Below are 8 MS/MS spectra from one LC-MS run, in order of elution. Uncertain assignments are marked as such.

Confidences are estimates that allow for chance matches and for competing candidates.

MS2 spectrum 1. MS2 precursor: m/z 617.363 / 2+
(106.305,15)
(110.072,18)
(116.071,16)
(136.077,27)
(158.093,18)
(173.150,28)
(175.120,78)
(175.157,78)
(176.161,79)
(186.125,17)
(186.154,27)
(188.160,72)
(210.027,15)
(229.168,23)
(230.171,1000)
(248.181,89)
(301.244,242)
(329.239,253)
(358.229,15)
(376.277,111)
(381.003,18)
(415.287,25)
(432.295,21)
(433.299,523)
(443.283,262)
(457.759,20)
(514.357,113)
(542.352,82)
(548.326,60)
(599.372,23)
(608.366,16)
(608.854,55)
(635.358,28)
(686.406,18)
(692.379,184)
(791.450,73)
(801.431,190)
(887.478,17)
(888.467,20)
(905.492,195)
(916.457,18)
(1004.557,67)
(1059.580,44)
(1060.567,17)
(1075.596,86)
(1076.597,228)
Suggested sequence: [TMT6plex]-VNVGSDGK[TMT6plex]
Assignment confidence: 99%
Calculated mass: 1232.7130 Da
Annotated peaks: 376.277 -> y1, 433.299 -> y2, 548.326 -> y3, 635.358 -> y4, 692.379 -> y5, 791.450 -> y6, 905.492 -> y7, 329.239 -> b1, 443.283 -> b2, 542.352 -> b3, 599.372 -> b4, 686.406 -> b5, 801.431 -> b6, 887.478 -> y7-H2O, 888.467 -> y7-NH3, 301.244 -> a1, 415.287 -> a2, 514.357 -> a3, 608.366 -> parent-H2O 2+, 608.854 -> parent-NH3 2+, 230.171 -> tag ion

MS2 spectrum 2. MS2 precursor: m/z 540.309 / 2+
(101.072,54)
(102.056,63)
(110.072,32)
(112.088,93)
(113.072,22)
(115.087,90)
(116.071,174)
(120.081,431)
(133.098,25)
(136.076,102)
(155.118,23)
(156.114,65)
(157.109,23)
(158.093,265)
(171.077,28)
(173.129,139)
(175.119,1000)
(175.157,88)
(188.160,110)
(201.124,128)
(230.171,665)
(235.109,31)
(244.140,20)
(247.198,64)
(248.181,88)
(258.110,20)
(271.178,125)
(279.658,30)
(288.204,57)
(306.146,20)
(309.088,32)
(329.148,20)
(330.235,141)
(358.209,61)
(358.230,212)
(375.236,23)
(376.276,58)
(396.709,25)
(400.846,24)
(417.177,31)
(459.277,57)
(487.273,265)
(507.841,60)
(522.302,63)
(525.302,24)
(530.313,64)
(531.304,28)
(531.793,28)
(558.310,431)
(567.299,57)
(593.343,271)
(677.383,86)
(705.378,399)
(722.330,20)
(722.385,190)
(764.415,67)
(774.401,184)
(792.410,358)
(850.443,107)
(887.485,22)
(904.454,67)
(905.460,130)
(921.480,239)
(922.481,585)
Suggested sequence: [TMT6plex]-QEAFSIR
Assignment confidence: 99%
Calculated mass: 1078.5974 Da
Species: Mus musculus
Annotated peaks: 175.119 -> y1, 288.204 -> y2, 375.236 -> y3, 522.302 -> y4, 593.343 -> y5, 722.385 -> y6, 358.230 -> b1, 487.273 -> b2, 558.310 -> b3, 705.378 -> b4, 792.410 -> b5, 157.109 -> y1-H2O, 158.093 -> y1-NH3, 271.178 -> y2-NH3, 358.209 -> y3-NH3, 774.401 -> b5-H2O, 887.485 -> b6-H2O, 330.235 -> a1, 459.277 -> a2, 530.313 -> a3, 677.383 -> a4, 764.415 -> a5, 531.304 -> parent-H2O 2+, 531.793 -> parent-NH3 2+, 173.129 -> int SI-CO, 201.124 -> int SI, 235.109 -> int FS, 306.146 -> int AFS, 101.072 -> imm(Q), 102.056 -> imm(E), 112.088 -> imm(R-NH3), 120.081 -> imm(F), 230.171 -> tag ion

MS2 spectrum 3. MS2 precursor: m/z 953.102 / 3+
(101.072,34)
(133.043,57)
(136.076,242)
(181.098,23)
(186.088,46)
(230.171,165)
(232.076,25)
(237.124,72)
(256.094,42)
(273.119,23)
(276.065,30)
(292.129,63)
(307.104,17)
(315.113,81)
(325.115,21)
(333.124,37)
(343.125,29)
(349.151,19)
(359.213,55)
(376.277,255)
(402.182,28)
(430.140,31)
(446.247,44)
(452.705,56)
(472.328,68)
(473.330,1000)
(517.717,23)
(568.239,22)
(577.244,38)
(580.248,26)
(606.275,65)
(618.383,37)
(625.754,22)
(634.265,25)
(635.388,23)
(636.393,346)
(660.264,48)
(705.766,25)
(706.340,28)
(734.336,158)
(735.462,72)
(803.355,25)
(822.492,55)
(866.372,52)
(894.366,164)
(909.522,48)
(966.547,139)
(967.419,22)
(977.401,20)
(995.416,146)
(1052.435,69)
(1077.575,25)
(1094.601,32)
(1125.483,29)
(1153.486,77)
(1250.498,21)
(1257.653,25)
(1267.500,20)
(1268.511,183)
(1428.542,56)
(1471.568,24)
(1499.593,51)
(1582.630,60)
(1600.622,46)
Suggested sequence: [TMT6plex]-ESC[Carbamidomethyl]QC[Carbamidomethyl]TGTDC[Carbamidomethyl]ATYQGSSVYPK[TMT6plex]
Assignment confidence: 99%
Calculated mass: 2856.2770 Da
Species: Mus musculus
Annotated peaks: 376.277 -> y1, 473.330 -> y2, 636.393 -> y3, 735.462 -> y4, 822.492 -> y5, 909.522 -> y6, 966.547 -> y7, 1094.601 -> y8, 359.213 -> b1, 446.247 -> b2, 606.275 -> b3, 734.336 -> b4, 894.366 -> b5, 995.416 -> b6, 1052.435 -> b7, 1153.486 -> b8, 1268.511 -> b9, 1428.542 -> b10, 1600.622 -> b12, 618.383 -> y3-H2O, 1077.575 -> y8-NH3, 977.401 -> b6-H2O, 1250.498 -> b9-H2O, 1582.630 -> b12-H2O, 706.340 -> a4, 866.372 -> a5, 967.419 -> a6, 1125.483 -> a8, 186.088 -> int QG, 232.076 -> int C[Carbamidomethyl]A, 273.119 -> int QGS, 276.065 -> int DC[Carbamidomethyl], 292.129 -> int YQ, 315.113 -> int C[Carbamidomethyl]AT-H2O, 333.124 -> int C[Carbamidomethyl]AT, 349.151 -> int YQG, 101.072 -> imm(Q), 133.043 -> imm(C(cam)), 136.076 -> imm(Y), 230.171 -> tag ion

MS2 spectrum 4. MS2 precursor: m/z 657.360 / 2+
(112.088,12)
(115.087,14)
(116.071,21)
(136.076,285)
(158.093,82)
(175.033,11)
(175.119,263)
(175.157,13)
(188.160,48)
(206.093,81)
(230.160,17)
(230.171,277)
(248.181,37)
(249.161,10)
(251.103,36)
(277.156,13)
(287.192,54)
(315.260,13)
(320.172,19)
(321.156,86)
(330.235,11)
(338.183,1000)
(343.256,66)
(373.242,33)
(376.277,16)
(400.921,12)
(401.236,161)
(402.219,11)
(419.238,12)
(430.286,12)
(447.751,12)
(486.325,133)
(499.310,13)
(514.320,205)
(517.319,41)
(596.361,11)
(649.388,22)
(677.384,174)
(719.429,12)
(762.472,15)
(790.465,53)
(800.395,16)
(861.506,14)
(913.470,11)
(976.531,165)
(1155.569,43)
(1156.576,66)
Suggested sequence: [TMT6plex]-GNIYLADYR
Assignment confidence: 99%
Calculated mass: 1312.6978 Da
Species: Mus musculus
Annotated peaks: 175.119 -> y1, 338.183 -> y2, 800.395 -> y6, 287.192 -> b1, 401.236 -> b2, 514.320 -> b3, 677.384 -> b4, 790.465 -> b5, 861.506 -> b6, 976.531 -> b7, 158.093 -> y1-NH3, 320.172 -> y2-H2O, 321.156 -> y2-NH3, 373.242 -> a2, 486.325 -> a3, 649.388 -> a4, 762.472 -> a5, 249.161 -> int IY-CO, 277.156 -> int IY, 112.088 -> imm(R-NH3), 136.076 -> imm(Y), 230.171 -> tag ion

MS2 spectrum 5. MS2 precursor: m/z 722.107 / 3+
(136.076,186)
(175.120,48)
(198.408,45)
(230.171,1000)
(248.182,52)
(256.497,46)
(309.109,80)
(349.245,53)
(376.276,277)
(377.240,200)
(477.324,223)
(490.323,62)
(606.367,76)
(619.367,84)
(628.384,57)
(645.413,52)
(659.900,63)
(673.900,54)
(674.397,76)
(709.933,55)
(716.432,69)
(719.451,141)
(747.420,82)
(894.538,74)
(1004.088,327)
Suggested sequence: [TMT6plex]-FLEQQNK[TMT6plex]VLETK[TMT6plex]
Assignment confidence: 99%
Calculated mass: 2163.2872 Da
Annotated peaks: 376.276 -> y1, 477.324 -> y2, 606.367 -> y3, 719.451 -> y4, 645.413 -> y7 2+, 894.538 -> y11 2+, 377.240 -> b1, 490.323 -> b2, 619.367 -> b3, 747.420 -> b4, 673.900 -> b7 2+, 349.245 -> a1, 716.432 -> parent-NH3 3+, 230.171 -> tag ion, 674.397 -> b7 2+ iso1

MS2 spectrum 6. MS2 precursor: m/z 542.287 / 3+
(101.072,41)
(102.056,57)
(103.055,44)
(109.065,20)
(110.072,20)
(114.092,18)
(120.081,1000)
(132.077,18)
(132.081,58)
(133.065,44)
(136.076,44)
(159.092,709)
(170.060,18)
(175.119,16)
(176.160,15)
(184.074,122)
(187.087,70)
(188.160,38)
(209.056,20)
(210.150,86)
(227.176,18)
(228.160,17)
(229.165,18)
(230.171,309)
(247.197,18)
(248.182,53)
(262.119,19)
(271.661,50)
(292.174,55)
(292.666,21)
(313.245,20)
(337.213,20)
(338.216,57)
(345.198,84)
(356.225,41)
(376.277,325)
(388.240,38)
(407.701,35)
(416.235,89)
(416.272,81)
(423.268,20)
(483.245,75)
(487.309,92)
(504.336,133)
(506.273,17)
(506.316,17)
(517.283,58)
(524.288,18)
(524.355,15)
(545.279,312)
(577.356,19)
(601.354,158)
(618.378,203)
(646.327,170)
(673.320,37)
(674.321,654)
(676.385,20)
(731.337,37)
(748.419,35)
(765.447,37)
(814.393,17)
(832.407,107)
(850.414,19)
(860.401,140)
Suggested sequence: [TMT6plex]-DAEEWFNQK[TMT6plex]
Assignment confidence: 99%
Calculated mass: 1623.8299 Da
Species: Mus musculus
Annotated peaks: 376.277 -> y1, 504.336 -> y2, 618.378 -> y3, 765.447 -> y4, 345.198 -> b1, 416.235 -> b2, 545.279 -> b3, 674.321 -> b4, 860.401 -> b5, 487.309 -> y2-NH3, 601.354 -> y3-NH3, 748.419 -> y4-NH3, 388.240 -> a2, 517.283 -> a3, 646.327 -> a4, 832.407 -> a5, 262.119 -> int FN, 101.072 -> imm(Q), 102.056 -> imm(E), 120.081 -> imm(F), 159.092 -> imm(W), 230.171 -> tag ion

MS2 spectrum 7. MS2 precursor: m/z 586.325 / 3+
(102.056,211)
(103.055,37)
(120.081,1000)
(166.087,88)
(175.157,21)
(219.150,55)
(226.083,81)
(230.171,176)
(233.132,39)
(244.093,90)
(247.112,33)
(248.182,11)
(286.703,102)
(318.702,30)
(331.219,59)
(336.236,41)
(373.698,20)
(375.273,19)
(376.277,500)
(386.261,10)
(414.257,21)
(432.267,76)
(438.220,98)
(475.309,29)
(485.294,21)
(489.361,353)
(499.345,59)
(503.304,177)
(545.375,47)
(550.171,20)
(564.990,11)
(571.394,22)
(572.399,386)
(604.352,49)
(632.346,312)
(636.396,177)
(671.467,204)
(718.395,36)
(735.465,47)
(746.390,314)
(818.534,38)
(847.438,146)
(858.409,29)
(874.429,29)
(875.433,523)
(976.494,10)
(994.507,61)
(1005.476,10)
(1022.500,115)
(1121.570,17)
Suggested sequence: [TMT6plex]-TTAENEFVM[Oxidation]LK[TMT6plex]
Assignment confidence: 99%
Calculated mass: 1755.9483 Da
Annotated peaks: 376.277 -> y1, 489.361 -> y2, 636.396 -> y3, 318.702 -> y3 2+, 735.465 -> y4, 331.219 -> b1, 432.267 -> b2, 503.304 -> b3, 632.346 -> b4, 746.390 -> b5, 875.433 -> b6, 1022.500 -> b7, 1121.570 -> b8, 572.399 -> y3-CH4SO, 286.703 -> y3-CH4SO 2+, 671.467 -> y4-CH4SO, 818.534 -> y5-CH4SO, 414.257 -> b2-H2O, 485.294 -> b3-H2O, 858.409 -> b6-NH3, 1005.476 -> b7-NH3, 475.309 -> a3, 604.352 -> a4, 718.395 -> a5, 847.438 -> a6, 994.507 -> a7, 564.990 -> parent-CH4SO 3+, 226.083 -> int EN-H2O, 244.093 -> int EN, 247.112 -> int VM[Oxidation], 102.056 -> imm(E), 120.081 -> imm(F), 230.171 -> tag ion

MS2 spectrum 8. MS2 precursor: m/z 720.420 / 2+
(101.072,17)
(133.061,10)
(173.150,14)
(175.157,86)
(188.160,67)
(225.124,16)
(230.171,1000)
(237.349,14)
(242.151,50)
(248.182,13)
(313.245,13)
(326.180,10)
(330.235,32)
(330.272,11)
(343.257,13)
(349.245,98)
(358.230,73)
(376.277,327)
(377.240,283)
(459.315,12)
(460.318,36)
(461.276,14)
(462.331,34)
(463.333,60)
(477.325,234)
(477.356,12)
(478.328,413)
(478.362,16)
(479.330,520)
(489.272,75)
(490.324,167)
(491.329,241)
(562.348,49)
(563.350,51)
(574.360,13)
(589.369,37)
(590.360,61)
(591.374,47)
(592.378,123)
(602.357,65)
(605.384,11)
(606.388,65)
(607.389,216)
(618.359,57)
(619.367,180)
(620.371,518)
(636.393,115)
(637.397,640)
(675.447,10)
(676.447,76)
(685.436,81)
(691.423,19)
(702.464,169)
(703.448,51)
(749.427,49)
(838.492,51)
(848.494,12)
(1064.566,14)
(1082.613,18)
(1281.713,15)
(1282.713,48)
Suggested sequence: [TMT6plex]-QMIFVTDK[TMT6plex]
Assignment confidence: 60%
Runners-up: [TMT6plex]-QMIFVDTK[TMT6plex] (prob. 30%)
Annotated peaks for the first candidate: 376.277 -> y1, 691.423 -> y4, 838.492 -> y5, 1082.613 -> y7, 358.230 -> b1, 489.272 -> b2, 602.357 -> b3, 749.427 -> b4, 848.494 -> b5, 1064.566 -> b7, 330.235 -> a1, 461.276 -> a2, 574.360 -> a3, 101.072 -> imm(Q), 230.171 -> tag ion

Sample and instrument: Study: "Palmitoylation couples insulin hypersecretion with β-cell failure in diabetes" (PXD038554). The biological material was derived from Mus musculus. The study asks how the depalmitoylation enzyme APT1 (Lypla1) shapes insulin secretion and β-cell failure in diabetes. Palmitoylated proteins were enriched by acyl-resin assisted capture from pancreatic islets of APT1 global knockout mice and profiled by TMT-labelled proteomics to find APT1 substrates, leading to Scamp1. Islet lysates blocked with MMTS, palmitoylated proteins captured on thiopropyl-sepharose with hydroxylamine cleavage (acyl-RAC), trypsin digested, TMT10plex labelled, nano-LC-MS/MS on Q Exactive HF. Conditions of this sample: material: pancreatic islets; extract: acyl-RAC palmitoylated protein enrichment. The proteins were cleaved with trypsin. The spectra were recorded on Q Exactive HF.